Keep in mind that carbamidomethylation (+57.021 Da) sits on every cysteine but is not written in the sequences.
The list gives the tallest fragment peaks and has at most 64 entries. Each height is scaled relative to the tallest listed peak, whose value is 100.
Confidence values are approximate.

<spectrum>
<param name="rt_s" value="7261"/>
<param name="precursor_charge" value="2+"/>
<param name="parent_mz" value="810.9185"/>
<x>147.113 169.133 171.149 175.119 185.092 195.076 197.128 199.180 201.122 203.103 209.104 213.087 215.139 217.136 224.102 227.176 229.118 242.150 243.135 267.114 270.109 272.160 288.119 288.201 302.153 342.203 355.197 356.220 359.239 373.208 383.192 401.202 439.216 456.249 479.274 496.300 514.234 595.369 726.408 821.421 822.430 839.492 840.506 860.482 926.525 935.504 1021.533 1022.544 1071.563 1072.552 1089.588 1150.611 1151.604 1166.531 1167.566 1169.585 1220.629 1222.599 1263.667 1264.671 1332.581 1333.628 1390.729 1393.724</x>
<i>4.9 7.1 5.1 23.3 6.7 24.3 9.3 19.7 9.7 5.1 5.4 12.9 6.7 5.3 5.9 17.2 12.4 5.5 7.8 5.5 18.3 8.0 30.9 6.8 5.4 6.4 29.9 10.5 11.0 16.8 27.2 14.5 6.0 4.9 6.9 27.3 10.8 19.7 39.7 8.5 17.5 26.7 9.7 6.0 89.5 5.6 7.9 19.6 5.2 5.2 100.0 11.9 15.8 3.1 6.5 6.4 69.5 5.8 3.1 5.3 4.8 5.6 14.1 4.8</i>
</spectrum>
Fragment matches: y1 175.119; SI internal 201.122; a2 203.103; HA internal 209.104; b2-H2O 213.087; b3-H2O 270.109; TGL internal 272.160; b3 288.119; y2 288.201; GLM internal 302.153; y3 359.239; a4 373.208; b4-H2O 383.192; b4 401.202; y4-NH3 479.274; y4 496.300; b5-H2O 514.234; y5 595.369; y6 726.408; y7 839.492; y8 926.525; y9-NH3 1072.552; y9 1089.588; y10 1220.629; b12 1333.628; y12 1390.729
ID: ETGLMYSIMVHALR (prob. 99%)
Mods: none
Molecular formula: C71H117N19O20S2
Theoretical neutral mass: 1619.8164 Da
Precursor error: +3.7 ppm
Intensity explained: 64%
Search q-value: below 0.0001
Species: Homo sapiens
Measured neutral mass: 1619.822 Da
Order not shown by the fragments: E1-T2

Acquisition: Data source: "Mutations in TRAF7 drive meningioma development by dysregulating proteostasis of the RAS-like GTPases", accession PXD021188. Source species: Homo sapiens. Experimental condition: material: primary meningeal cells; extract: tryptic digest, total proteome. Peptides were generated by digestion with trypsin. Instrument used: Q Exactive HF.